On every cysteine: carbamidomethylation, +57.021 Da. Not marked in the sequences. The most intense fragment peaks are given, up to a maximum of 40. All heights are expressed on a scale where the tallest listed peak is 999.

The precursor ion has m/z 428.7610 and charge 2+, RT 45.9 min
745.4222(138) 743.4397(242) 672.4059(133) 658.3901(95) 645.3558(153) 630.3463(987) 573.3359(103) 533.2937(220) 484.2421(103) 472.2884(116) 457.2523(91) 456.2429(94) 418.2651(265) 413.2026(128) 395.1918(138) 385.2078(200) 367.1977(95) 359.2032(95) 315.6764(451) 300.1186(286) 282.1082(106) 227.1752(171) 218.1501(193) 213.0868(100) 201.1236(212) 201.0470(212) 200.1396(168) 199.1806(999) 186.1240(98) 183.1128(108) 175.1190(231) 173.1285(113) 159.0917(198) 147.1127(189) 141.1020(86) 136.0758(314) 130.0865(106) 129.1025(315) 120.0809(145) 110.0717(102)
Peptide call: LLPDSIAK - firm, 99%
Theoretical neutral mass: 855.5066 Da | Mass error: +1.0 ppm | Explained intensity: 60% | Backbone bonds with an ion: 5 of 7 | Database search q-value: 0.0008 | From protein: Small ribosomal subunit protein eS1 (GEV33_006556, A0A8J6HL19) | Protein positions: 191-198 | Order not fixed by the main ion series: S5-I6
Ions assigned:
147.1127: y1
218.1501: y2
418.2651: y4
533.2937: y5
630.3463: y6
315.6764: y6^2+
227.1752: b2
129.1025: y1-H2O
130.0865: y1-NH3
200.1396: y2-H2O
201.1236: y2-NH3
199.1806: a2
213.0868: internal PD
282.1082: internal PDS-H2O
300.1186: internal PDS
413.2026: internal LPDS
484.2421: internal PDSIA

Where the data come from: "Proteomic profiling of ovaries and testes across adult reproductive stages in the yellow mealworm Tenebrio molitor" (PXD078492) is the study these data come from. Source species: Tenebrio molitor. The sample: material: ovary; time: 1 days post-eclosion. Protease used: trypsin. The fragmentation method was HCD, and the measurements were made on Q Exactive HF.